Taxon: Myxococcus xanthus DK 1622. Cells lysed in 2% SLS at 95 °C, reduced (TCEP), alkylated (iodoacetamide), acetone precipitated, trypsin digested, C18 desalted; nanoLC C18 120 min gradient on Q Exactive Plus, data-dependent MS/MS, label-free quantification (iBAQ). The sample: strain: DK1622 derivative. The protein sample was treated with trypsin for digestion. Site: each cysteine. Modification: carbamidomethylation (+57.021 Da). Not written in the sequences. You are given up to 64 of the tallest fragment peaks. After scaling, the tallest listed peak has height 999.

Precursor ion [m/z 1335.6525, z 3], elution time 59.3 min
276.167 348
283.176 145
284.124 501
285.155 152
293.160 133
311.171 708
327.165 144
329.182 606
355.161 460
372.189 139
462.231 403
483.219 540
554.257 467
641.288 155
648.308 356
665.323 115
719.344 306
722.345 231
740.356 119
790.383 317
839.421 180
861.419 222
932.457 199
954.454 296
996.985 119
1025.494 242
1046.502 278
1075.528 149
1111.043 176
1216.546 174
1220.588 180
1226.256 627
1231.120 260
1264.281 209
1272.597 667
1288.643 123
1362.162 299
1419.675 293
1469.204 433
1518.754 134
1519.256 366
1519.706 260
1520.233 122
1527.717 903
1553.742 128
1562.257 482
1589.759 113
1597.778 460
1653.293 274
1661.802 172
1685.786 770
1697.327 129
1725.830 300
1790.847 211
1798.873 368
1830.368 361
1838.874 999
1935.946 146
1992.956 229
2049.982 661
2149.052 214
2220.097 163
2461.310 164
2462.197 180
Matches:
1. NTLPEGAQASVVDFDLQAVGGHLSAGPTPENAAAAWGETR [0.99]
PTMs: none | Elemental formula: C173H266N50O60 | Precursor error: +1.4 ppm | Matched intensity: 83% | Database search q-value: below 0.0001 | Source protein: Right handed beta helix domain-containing protein (MXAN_7112, Q1CWJ8) | Species: Myxococcus xanthus | Observed mass: 4003.936 Da | Order not fixed by the main ion series: N1-L3, P4-E5, L16-Q17, S24-A25, G26-T28, P29-E30, G37-E38, T39-R40
Fragment ions: y2 at 276.167, internal PEG at 284.124, internal AVGG at 285.155, b3-18 at 311.171, internal AGPT at 327.165, b3 at 329.182, internal PEGA at 355.161, y4 at 462.231, internal PEGAQ at 483.219, internal PEGAQA at 554.257, y5 at 648.308, b7-18 at 665.323, y6 at 719.344, y7 at 790.383, y8 at 861.419, y9 at 932.457, y20^2 at 996.985, y21^2 at 1025.494, y10 at 1046.502, y37^3 at 1226.256, y25^2 at 1231.120, y12 at 1272.597, y26^2 at 1288.643, y27^2 at 1362.162, y28^2 at 1419.675, y29^2 at 1469.204, y30^2 at 1518.754, y30^2 isotope at 1519.256, y15 at 1527.717, y31-17^2 at 1553.742, y31^2 at 1562.257, y32^2 at 1597.778, y33-17^2 at 1653.293, y33^2 at 1661.802, y17 at 1685.786, y34^2 at 1697.327, y35^2 at 1725.830, y18 at 1798.873, y37-17^2 at 1830.368, y37^2 at 1838.874, y19 at 1935.946, y20 at 1992.956, y21 at 2049.982, y22 at 2149.052, y23 at 2220.097